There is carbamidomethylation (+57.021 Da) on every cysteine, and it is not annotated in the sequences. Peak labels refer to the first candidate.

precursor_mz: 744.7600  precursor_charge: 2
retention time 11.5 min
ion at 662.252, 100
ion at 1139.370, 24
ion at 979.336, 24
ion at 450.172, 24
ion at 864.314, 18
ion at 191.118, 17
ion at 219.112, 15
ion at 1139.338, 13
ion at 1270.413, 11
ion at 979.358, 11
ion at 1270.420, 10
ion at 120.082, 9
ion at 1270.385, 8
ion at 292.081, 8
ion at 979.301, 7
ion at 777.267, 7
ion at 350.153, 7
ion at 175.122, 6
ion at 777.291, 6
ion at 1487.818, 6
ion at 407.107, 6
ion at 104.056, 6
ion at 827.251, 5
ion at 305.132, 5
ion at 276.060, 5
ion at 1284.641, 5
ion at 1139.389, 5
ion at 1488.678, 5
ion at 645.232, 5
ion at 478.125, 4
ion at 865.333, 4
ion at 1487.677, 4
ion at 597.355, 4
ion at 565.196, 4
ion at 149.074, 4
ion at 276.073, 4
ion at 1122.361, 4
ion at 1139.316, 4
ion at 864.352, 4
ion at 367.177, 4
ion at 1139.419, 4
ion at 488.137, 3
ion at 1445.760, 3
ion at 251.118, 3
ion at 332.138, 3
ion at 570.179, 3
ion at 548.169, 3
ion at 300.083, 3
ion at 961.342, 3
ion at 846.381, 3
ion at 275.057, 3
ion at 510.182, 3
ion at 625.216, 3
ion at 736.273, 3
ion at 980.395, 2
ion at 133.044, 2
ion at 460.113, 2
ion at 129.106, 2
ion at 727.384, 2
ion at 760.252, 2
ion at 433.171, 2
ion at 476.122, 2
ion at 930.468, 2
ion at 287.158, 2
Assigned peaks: 450.17 = y3, 565.20 = y4, 662.25 = y5, 777.29 = y6, 864.31 = y7, 979.34 = y8, 1139.37 = y9, 1270.41 = y10, 219.11 = b2, 350.15 = b3, 510.18 = b4, 625.22 = b5, 548.17 = y4-NH3, 645.23 = y5-NH3, 760.25 = y6-NH3, 961.34 = y8-H2O, 1122.36 = y9-NH3, 332.14 = b3-H2O, 191.12 = a2, 407.11 = int MCD, 478.13 = int CDSD, 120.08 = immonium F, 133.04 = immonium C(cam)
Likeliest peptide: AFMCDSDPDCDR, 0.99
Modified residues: only the fixed ones | Explained intensity: 61% | Bonds covered: 8 of 11 | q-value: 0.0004 | Order not shown by the fragments: A1-F2, C10-R12

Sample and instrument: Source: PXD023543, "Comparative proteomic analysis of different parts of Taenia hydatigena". The sample material stems from Taenia hydatigena. The study compares the proteomes of two parts of the larval cyst (Cysticercus tenuicollis) of the canine tapeworm Taenia hydatigena: the scolex (CS) and the cyst without the scolex (CWS). The cysts were collected from the mesentery of slaughtered sheep and profiled by label-free LC-MS/MS, with selected proteins validated by Western blotting. Peptides were generated by digestion with trypsin. The instrument in this experiment was TripleTOF 5600.